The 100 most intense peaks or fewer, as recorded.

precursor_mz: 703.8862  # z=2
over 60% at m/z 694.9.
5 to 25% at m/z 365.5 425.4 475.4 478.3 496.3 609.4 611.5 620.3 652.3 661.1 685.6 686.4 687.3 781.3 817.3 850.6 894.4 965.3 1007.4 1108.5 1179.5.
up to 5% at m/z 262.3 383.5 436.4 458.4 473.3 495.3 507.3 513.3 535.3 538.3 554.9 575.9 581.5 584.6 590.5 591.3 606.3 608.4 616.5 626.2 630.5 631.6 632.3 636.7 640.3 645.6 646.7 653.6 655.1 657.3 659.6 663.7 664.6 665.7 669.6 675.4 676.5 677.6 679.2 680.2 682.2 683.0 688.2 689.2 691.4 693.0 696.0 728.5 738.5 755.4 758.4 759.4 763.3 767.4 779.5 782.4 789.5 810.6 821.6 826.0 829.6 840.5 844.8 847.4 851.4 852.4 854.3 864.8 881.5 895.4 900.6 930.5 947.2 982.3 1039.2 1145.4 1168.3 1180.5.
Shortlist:
1) QVATLIENLYSR 99%
Molecular formula: C62H103N17O20
Calculated mass: 1405.7565 Da
Backbone bonds with an ion: 7 of 11
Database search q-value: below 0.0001
Taxon: Bemisia tabaci
Neutral mass: 1405.758 Da
Fragment matches: 496.3: b5-NH3, 513.3: b5, 538.3: y4, 608.4: b6-H2O, 609.4: b6-NH3, 626.2: b6, 652.3: y5, 694.9: precursor-H2O²⁺, 755.4: b7, 781.3: y6, 782.4: y6 M+1, 894.4: y7, 895.4: y7 M+1, 1007.4: y8, 1108.5: y9, 1179.5: y10, 1180.5: y10 M+1

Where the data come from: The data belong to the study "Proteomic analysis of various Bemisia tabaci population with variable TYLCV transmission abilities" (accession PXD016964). In terms of species, the sample is from Bemisia tabaci. The sample: material: whole adult insects; medium: cotton seedlings. Peptides were produced with trypsin as the protease. MS used: LTQ Orbitrap Velos. MS2 resolution: low (0.5 m/z tolerance).